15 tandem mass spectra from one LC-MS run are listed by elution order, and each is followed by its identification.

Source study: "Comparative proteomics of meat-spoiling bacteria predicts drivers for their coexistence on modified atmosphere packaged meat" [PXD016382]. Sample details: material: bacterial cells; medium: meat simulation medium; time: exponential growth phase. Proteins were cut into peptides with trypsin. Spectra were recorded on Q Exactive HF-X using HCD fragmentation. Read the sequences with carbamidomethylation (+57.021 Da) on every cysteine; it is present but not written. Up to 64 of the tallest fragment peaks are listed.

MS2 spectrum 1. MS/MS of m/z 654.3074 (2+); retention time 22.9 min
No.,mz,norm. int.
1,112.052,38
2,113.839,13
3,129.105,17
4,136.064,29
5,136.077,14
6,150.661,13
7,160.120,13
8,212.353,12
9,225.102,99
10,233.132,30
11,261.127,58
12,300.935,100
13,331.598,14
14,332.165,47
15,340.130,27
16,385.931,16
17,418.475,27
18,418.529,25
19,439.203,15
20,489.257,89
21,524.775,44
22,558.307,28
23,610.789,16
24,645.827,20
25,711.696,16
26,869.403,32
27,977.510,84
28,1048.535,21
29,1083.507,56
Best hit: SHDVTNQESYK - probable, 90%
Order taken from the database: T5-K11
Fragment assignments: 225.102 [b2], 1083.507 [y9], 869.403 [y7], 340.130 [b3], 129.105 [y1-18], 610.789 [y10^2], 439.203 [b4], 136.077 [imm Y]

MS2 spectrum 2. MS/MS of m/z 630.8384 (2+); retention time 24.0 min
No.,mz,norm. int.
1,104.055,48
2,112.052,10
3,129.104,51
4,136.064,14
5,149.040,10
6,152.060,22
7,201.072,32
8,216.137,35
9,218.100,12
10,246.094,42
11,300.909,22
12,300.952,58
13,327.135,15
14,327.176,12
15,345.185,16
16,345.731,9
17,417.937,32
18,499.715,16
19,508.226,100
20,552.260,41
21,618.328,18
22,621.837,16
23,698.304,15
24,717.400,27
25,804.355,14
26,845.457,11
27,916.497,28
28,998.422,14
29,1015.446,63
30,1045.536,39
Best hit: SKEAQVSEQVR - secure, 99%
Order taken from the database: S1-K2, S7-R11
Fragment assignments: 1045.536 [y9], 216.137 [b2], 916.497 [y8], 717.400 [y6], 618.328 [y5], 345.185 [b3], 621.837 [precursor-18^2], 845.457 [y7]

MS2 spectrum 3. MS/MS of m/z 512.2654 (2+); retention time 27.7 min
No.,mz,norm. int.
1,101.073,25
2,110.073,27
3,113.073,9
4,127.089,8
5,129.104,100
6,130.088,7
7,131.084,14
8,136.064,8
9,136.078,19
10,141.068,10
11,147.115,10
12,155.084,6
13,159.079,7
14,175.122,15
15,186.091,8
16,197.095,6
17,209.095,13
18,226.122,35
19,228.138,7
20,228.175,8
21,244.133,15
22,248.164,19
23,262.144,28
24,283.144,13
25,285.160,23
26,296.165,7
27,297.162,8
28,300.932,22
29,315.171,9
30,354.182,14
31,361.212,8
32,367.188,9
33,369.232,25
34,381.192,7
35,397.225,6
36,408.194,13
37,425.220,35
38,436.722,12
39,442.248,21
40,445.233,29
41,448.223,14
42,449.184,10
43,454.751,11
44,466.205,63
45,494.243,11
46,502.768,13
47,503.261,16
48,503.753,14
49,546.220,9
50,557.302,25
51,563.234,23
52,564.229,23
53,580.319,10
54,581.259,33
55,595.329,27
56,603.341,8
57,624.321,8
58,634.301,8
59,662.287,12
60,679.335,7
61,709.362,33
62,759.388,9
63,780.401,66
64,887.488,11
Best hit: DKAEEIYR - secure, 99%
Order taken from the database: E5-Y7
Fragment assignments: 780.401 [y6], 226.122 [b2-18], 709.362 [y5], 136.078 [imm Y], 503.261 [precursor-18^2], 175.122 [y1], 244.133 [b2], 503.753 [precursor-17^2], 454.751 [y7^2], 580.319 [y4], 315.171 [b3], 297.162 [b3-18]

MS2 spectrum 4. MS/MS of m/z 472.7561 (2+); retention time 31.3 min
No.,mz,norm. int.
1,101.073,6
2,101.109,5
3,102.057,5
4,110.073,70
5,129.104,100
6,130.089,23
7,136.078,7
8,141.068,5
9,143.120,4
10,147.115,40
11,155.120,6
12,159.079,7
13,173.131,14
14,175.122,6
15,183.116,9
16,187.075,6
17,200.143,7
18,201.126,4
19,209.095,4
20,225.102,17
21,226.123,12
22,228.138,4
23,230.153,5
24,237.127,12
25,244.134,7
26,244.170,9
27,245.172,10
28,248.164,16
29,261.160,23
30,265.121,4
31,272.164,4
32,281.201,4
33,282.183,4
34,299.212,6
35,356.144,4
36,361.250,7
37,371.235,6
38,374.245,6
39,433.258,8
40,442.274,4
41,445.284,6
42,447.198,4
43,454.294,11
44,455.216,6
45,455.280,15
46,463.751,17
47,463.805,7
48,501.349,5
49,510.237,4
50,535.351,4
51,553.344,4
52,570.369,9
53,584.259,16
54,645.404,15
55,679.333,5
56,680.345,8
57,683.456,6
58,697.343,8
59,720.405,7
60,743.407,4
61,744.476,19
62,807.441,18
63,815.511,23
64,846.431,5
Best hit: HSMVELTK - secure, 99%
Order taken from the database: none
Fragment assignments: 129.104 [y1-18], 110.073 [imm H], 147.115 [y1], 130.089 [y1-17], 807.441 [y7], 225.102 [b2], 463.751 [precursor-18^2], 248.164 [y2], 584.259 [b5], 697.343 [b6], 720.405 [y6], 361.250 [y3], 455.216 [b4], 102.057 [imm E], 230.153 [y2-18], 101.109 [imm K], 679.333 [b6-18], 447.198 [int. SMVE], 356.144 [b3]
Looks chimeric with: KAVSLAINK, charge 2, m/z 472.31; its peaks: 200.143 [b2], 261.160 [y2], 299.212 [b3], 374.245 [y3], 445.284 [y4], 570.369 [b6], 645.404 [y6], 683.456 [b7], 744.476 [y7], 815.511 [y8]

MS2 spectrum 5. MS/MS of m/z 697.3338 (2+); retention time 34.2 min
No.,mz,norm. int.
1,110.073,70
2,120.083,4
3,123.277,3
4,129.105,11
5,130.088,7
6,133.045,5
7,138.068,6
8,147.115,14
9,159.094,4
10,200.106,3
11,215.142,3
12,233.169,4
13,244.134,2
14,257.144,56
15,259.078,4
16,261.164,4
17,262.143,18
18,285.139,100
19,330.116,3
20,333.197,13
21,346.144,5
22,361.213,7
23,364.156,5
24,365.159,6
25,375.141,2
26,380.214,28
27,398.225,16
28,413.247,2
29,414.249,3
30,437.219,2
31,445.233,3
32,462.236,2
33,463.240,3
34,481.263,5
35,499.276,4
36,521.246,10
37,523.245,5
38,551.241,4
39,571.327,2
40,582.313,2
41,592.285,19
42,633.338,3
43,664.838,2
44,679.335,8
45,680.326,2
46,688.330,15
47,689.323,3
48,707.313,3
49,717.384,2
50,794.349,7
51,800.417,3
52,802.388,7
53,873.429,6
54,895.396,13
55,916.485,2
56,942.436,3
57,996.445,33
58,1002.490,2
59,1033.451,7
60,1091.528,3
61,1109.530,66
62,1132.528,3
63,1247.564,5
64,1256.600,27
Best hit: HFLTTSDACVDK - secure, 99%
Order taken from the database: none
Fragment assignments: 285.139 [b2], 110.073 [imm H], 1109.530 [y10], 257.144 [a2], 996.445 [y9], 380.214 [b3-18], 1256.600 [y11], 592.285 [y5], 262.143 [y2], 398.225 [b3], 688.330 [precursor-18^2], 147.115 [y1], 895.396 [y8], 129.105 [y1-18], 521.246 [y4], 794.349 [y7], 802.388 [b7], 361.213 [y3], 130.088 [y1-17], 1033.451 [b9], 873.429 [b8], 481.263 [b4-18], 1247.564 [b11], 133.045 [imm C(cam)], 120.083 [imm F], 233.169 [int. FL-28], 499.276 [b4], 261.164 [int. FL], 1132.528 [b10], 215.142 [int. LT], 707.313 [y6], 1091.528 [y10-18], 375.141 [int. CVD], 582.313 [b5-18], 437.219 [b8^2], 244.134 [y2-18]

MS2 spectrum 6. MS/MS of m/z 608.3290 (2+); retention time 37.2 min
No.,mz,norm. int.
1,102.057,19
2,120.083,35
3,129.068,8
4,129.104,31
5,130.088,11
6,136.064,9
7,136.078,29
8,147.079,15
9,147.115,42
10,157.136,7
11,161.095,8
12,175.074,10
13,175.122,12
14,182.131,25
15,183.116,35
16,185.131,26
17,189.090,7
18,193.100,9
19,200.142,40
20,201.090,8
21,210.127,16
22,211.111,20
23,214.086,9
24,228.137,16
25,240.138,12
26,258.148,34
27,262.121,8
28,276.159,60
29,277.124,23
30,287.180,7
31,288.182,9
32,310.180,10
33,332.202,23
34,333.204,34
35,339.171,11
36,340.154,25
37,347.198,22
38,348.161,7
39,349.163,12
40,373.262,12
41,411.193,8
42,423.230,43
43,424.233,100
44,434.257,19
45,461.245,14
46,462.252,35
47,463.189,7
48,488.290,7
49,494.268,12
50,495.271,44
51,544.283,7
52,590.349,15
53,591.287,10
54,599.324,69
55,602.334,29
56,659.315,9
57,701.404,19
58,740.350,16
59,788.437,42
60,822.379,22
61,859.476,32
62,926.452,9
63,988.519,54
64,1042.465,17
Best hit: QVEASVNDVVR - secure, 99%
Order taken from the database: Q1-V2
Fragment assignments: 599.324 [precursor-18^2], 988.519 [y9], 788.437 [y7], 200.142 [a2], 258.148 [int. ASV], 859.476 [y8], 602.334 [y5], 340.154 [b3-17], 211.111 [b2-17], 102.057 [imm E], 701.404 [y6], 210.127 [b2-18], 228.137 [b2], 175.122 [y1], 240.138 [int. ASV-18], 373.262 [y3], 339.171 [b3-18], 411.193 [b4-17], 488.290 [y4]

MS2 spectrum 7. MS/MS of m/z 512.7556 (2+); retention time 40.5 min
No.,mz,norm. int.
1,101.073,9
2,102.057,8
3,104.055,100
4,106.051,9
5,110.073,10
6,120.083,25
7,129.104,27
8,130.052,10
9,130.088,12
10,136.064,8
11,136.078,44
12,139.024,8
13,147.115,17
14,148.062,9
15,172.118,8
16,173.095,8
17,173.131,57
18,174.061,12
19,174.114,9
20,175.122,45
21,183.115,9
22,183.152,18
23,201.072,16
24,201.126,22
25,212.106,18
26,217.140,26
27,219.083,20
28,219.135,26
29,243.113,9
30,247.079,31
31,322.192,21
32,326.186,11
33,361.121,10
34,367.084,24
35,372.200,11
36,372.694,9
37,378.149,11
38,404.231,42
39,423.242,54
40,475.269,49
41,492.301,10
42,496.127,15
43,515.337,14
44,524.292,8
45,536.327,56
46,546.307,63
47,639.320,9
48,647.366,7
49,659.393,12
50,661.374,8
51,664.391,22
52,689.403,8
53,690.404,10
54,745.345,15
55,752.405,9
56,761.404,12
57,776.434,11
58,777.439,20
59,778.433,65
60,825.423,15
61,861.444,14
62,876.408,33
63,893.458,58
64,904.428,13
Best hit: MDNQLTFR - secure, 99%
Order taken from the database: none
Fragment assignments: 104.055 [imm M], 778.433 [y6], 893.458 [y7], 536.327 [y4], 423.242 [y3], 175.122 [y1], 247.079 [b2], 120.083 [imm F], 664.391 [y5], 322.192 [y2], 219.083 [a2], 761.404 [y6-17], 361.121 [b3], 101.073 [imm Q], 647.366 [y5-17]

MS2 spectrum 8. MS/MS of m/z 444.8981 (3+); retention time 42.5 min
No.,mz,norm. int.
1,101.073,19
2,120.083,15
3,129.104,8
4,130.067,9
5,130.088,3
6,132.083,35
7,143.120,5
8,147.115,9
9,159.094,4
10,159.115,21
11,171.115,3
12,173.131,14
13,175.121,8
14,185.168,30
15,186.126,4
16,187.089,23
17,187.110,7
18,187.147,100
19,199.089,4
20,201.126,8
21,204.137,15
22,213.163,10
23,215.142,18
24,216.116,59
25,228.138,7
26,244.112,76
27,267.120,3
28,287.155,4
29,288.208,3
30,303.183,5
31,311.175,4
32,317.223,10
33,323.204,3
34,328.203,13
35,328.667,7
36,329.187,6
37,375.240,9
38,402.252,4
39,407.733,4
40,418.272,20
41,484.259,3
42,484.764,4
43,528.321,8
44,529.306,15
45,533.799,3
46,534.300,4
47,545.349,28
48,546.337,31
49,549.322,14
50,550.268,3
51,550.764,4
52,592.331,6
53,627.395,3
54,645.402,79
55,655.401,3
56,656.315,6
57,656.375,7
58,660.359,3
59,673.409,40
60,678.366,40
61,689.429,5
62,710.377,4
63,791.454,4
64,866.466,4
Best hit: (ac)-M(ox)QIVFHSDIGK - probable, 85%
Order taken from the database: M1-D8
Fragment assignments: 159.115 [y3^2], 101.073 [imm Q], 204.137 [y2], 120.083 [imm F], 317.223 [y3], 147.115 [y1], 129.104 [y1-18], 187.110 [y2-17], 186.126 [y2-18], 130.088 [y1-17]

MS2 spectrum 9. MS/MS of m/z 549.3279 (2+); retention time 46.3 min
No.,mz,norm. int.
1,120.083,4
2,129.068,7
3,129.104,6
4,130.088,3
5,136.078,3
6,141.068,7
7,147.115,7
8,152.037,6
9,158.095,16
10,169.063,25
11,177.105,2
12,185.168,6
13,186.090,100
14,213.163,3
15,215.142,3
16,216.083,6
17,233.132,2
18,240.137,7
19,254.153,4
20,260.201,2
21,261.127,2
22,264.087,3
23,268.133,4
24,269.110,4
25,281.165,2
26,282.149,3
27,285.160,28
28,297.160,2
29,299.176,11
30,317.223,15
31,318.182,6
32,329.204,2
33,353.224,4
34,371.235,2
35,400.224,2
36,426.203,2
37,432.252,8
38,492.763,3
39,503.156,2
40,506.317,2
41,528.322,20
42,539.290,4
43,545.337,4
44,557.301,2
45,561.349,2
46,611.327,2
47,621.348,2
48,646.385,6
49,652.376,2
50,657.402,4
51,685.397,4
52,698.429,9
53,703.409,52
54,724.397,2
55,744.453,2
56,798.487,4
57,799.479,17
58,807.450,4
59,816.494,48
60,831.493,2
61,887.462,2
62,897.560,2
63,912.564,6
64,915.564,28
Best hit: NALTGLPIGGGK - secure, 99%
Order taken from the database: N1-A2, G5-L6, P7-I8
Fragment assignments: 186.090 [b2], 285.160 [int. IGGG], 169.063 [b2-17], 528.322 [y6], 799.479 [y9], 158.095 [a2], 299.176 [b3], 698.429 [y8], 147.115 [y1], 129.104 [y1-18], 318.182 [y4], 912.564 [y10], 215.142 [int. LT], 130.088 [y1-17], 282.149 [b3-17], 400.224 [b4], 281.165 [b3-18]

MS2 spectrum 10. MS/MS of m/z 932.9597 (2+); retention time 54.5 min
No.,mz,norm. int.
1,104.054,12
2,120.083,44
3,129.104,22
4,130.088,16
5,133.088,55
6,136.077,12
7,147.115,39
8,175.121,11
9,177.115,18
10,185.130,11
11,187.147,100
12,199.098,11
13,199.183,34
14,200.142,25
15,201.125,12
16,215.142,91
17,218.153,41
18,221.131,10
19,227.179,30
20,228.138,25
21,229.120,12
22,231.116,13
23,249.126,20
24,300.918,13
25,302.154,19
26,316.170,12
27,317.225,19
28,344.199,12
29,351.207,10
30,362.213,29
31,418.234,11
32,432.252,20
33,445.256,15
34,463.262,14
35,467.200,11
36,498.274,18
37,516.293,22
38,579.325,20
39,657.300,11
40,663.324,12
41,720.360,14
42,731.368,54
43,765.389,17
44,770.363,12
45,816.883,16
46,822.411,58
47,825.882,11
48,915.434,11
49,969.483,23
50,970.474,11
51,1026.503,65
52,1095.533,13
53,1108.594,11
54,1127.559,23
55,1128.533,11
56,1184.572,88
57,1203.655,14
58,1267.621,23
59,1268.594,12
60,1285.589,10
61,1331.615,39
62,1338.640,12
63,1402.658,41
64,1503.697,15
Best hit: TIFTAM(ox)GTGFGGEFDVAK - secure, 99%
Order taken from the database: T1-I2, G12-E13
Fragment assignments: 187.147 [a2], 215.142 [b2], 1184.572 [y12], 1026.503 [y10], 822.411 [y8], 120.083 [imm F], 1402.658 [y14], 218.153 [y2], 147.115 [y1], 1331.615 [y13], 362.213 [b3], 200.142 [y2-18], 969.483 [y9], 1127.559 [y11], 1267.621 [y13-64], 129.104 [y1-18], 516.293 [b5-18], 249.126 [int. FT], 432.252 [y4], 579.325 [y5], 317.225 [y3], 765.389 [y7], 130.088 [y1-17], 816.883 [y16-18^2], 1503.697 [y15], 445.256 [b4-18], 463.262 [b4], 231.116 [int. FT-18], 104.054 [imm M], 663.324 [b6-18], 344.199 [b3-18], 201.125 [y2-17], 657.300 [y13-18^2], 825.882 [y16^2], 467.200 [int. FTAM(ox)], 221.131 [int. FT-28]

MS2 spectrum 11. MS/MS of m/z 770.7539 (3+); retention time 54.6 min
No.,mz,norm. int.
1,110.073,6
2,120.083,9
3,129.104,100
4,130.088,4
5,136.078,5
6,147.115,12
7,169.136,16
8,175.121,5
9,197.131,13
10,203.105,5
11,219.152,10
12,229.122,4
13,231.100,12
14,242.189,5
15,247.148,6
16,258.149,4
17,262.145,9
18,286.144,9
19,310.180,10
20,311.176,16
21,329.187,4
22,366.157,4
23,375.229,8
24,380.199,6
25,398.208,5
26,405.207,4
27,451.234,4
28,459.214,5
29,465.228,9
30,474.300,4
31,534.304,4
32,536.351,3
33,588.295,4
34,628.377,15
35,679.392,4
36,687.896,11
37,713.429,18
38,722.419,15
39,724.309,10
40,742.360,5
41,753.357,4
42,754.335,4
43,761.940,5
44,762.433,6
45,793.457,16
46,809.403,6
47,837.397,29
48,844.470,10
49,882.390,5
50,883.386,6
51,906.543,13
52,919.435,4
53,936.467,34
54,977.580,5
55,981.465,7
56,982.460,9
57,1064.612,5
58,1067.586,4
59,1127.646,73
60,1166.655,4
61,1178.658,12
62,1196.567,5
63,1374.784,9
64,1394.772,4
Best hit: NNHVSDGIVPVNSALAGELIYK - secure, 99%
Order taken from the database: N1-H3, S5-G7, P10-V11, G17-E18
Fragment assignments: 129.104 [y1-18], 936.467 [b9], 837.397 [b8], 793.457 [y7], 311.176 [int. PVN], 722.419 [y6], 906.543 [y8], 147.115 [y1], 1178.658 [y11], 687.896 [y13^2], 724.309 [b7], 310.180 [y2], 1374.784 [y13], 465.228 [b4], 809.403 [a8], 110.073 [imm H], 1064.612 [y10], 136.078 [imm Y], 977.580 [y9], 398.208 [int. PVNS], 366.157 [b3], 130.088 [y1-17], 919.435 [b9-17], 536.351 [y4]
Looks chimeric with: DGLKPSVLQEVLDK, charge 2, m/z 770.94; its peaks: 262.145 [y2], 286.144 [b3], 375.229 [y3], 474.300 [y4], 1067.586 [b10], 1127.646 [y10], 1166.655 [b11], 1394.772 [b13]

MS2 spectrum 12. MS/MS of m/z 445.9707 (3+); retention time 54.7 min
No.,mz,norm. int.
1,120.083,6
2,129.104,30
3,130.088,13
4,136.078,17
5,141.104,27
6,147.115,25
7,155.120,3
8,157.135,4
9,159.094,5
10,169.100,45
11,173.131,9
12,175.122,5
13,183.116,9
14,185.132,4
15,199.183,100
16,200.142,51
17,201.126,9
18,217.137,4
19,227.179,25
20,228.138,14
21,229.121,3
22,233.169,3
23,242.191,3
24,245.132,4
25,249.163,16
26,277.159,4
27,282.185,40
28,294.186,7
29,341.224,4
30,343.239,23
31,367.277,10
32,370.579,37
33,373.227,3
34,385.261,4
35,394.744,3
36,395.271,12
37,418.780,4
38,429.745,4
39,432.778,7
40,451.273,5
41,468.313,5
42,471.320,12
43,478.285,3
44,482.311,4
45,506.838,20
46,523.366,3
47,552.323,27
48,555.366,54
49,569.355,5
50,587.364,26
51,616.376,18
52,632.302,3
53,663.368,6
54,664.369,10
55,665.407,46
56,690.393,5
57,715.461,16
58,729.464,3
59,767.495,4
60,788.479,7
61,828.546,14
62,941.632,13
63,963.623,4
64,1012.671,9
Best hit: LLPALIKPFPVK - secure, 99%
Order taken from the database: P8-F9, P10-V11
Fragment assignments: 199.183 [a2], 555.366 [y10^2], 169.100 [int. PA], 282.185 [int. LPA], 370.579 [y10^3], 129.104 [y1-18], 141.104 [int. PA-28], 587.364 [y5], 147.115 [y1], 227.179 [b2], 343.239 [y3], 506.838 [y9^2], 715.461 [y6], 828.546 [y7], 941.632 [y8], 130.088 [y1-17], 395.271 [b4], 471.320 [y8^2], 367.277 [a4], 1012.671 [y9], 294.186 [y5^2], 120.083 [imm F], 245.132 [int. PF], 157.135 [int. AL-28], 217.137 [int. PF-28], 185.132 [int. AL], 373.227 [int. KPF], 242.191 [int. IK], 523.366 [int. PALIK]

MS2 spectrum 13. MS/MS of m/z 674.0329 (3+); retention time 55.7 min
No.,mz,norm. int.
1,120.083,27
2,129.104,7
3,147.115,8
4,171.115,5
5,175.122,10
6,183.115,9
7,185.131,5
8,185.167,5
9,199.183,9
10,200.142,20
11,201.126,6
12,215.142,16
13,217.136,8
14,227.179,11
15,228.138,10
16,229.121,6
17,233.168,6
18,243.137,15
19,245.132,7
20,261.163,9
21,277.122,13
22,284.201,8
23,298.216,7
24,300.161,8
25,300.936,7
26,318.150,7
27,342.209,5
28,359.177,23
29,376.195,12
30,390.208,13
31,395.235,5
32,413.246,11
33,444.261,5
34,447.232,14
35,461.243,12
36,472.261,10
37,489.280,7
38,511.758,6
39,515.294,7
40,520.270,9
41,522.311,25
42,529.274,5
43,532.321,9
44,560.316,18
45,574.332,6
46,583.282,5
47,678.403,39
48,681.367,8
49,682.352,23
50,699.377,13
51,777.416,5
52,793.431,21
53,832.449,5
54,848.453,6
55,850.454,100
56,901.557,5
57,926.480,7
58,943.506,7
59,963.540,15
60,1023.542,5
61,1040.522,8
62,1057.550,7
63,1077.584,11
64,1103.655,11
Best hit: QVDKEVPFNIGDGVSFIR - secure, 99%
Order taken from the database: Q1-V2, D3-V6, P7-F8, G13-V14, S15-I17
Fragment assignments: 850.454 [y8], 678.403 [y6], 120.083 [imm F], 522.311 [y4], 682.352 [b6-17], 359.177 [int. PFN], 793.431 [y7], 200.142 [a2], 963.540 [y9], 390.208 [b7-17^2], 699.377 [b6], 1077.584 [y10], 472.261 [int. PFNI], 175.122 [y1], 228.138 [b2], 261.163 [int. FI], 520.270 [b9-18^2], 681.367 [b6-18], 1040.522 [b9-17], 217.136 [int. PF-28], 926.480 [b8-17], 1057.550 [b9], 245.132 [int. PF], 943.506 [b8], 229.121 [int. EV], 233.168 [int. FI-28], 201.126 [int. EV-28], 583.282 [b5-17], 171.115 [int. IG], 832.449 [y8-18], 529.274 [b9^2]

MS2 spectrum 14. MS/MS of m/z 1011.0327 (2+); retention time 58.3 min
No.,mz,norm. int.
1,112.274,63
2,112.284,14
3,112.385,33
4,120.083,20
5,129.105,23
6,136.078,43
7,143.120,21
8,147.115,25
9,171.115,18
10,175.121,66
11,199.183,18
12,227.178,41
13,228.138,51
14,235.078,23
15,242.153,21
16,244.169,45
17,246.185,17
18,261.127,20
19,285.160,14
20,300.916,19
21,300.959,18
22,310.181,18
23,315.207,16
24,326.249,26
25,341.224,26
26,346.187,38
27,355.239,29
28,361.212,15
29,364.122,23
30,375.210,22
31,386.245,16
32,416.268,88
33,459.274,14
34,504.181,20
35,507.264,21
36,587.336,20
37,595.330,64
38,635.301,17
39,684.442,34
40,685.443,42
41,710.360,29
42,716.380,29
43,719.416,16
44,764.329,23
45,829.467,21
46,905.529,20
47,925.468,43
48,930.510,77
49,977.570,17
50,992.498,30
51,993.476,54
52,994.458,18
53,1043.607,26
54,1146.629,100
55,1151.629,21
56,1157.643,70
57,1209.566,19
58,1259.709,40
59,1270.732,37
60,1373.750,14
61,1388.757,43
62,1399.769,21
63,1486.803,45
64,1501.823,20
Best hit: YSNGLSEINITLEQIGNR - secure, 99%
Order taken from the database: Y1-L5, G16-N17
Fragment assignments: 930.510 [y8], 1157.643 [y10], 175.121 [y1], 1486.803 [y13], 136.078 [imm Y], 346.187 [y3], 1270.732 [y11], 716.380 [y6], 341.224 [int. INI], 1043.607 [y9], 1399.769 [y12], 829.467 [y7], 587.336 [y5], 285.160 [int. NGL], 459.274 [y4]

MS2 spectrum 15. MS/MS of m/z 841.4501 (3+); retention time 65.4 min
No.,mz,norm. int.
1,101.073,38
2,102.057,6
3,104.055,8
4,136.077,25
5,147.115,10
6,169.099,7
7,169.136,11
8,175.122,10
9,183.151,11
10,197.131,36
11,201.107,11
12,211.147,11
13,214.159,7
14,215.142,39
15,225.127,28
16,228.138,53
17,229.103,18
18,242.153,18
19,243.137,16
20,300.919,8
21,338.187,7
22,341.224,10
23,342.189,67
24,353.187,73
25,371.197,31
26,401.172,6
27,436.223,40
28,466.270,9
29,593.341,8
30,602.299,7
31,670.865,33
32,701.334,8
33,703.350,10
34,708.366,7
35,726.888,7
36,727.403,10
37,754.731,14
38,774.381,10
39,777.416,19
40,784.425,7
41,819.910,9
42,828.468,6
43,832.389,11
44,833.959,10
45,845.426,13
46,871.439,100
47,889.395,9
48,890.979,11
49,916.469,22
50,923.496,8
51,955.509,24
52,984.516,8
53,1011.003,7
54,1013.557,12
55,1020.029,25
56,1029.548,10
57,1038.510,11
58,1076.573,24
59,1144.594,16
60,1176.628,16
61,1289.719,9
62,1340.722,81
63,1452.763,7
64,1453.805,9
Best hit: ELQLEENLTYLFIAHDLSM(ox)VK - secure, 99%
Order taken from the database: E1-L2, L17-V20
Fragment assignments: 353.187 [b3-18], 215.142 [a2], 101.073 [imm Q], 371.197 [b3], 225.127 [b2-18], 1020.029 [y17^2], 136.077 [imm Y], 955.509 [y16^2], 1076.573 [y18^2], 916.469 [y8], 777.416 [y13^2], 243.137 [b2], 1176.628 [y10], 845.426 [y7], 890.979 [y15^2], 1029.548 [y9], 147.115 [y1], 833.959 [y14^2], 466.270 [b4-18], 1289.719 [y11], 593.341 [y5], 104.055 [imm M], 726.888 [y12^2], 1452.763 [y12], 1011.003 [y17-18^2], 708.366 [y6], 102.057 [a1]